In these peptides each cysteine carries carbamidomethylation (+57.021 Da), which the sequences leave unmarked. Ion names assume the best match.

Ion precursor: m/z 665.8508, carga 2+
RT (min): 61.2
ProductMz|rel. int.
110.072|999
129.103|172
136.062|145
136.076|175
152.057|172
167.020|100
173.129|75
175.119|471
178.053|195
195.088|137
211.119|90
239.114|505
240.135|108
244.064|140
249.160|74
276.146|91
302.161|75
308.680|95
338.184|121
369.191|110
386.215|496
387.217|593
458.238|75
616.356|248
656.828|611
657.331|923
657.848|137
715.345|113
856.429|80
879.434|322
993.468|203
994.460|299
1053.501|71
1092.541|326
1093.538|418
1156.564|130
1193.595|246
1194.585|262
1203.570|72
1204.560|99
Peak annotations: 175.119 (y1), 616.356 (y5), 240.135 (b2), 458.238 (b4), 715.345 (b7), 1156.564 (b11), 856.429 (y8-NH3), 369.191 (b3-H2O), 657.331 (prec-NH3^2)
Best hit: (pyro)-QKFAAADGRVER
Confidence: 0.90
PTMs: cyclisation to pyroglutamate on the N-terminus; Formula: C57H91N19O18; Theoretical neutral mass: 1329.6789 Da; Precursor error: +6.1 ppm; Explained intensity: 23%; Source protein: Large ribosomal subunit protein bL31B (rpmE2, P66195); Species: Staphylococcus aureus

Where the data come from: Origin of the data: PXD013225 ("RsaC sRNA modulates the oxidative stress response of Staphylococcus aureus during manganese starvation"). Derived from Staphylococcus aureus. Conditions of this sample: material: cytoplasmic proteins; method: label-free nanoLC-MS/MS. Proteins were proteolysed with trypsin.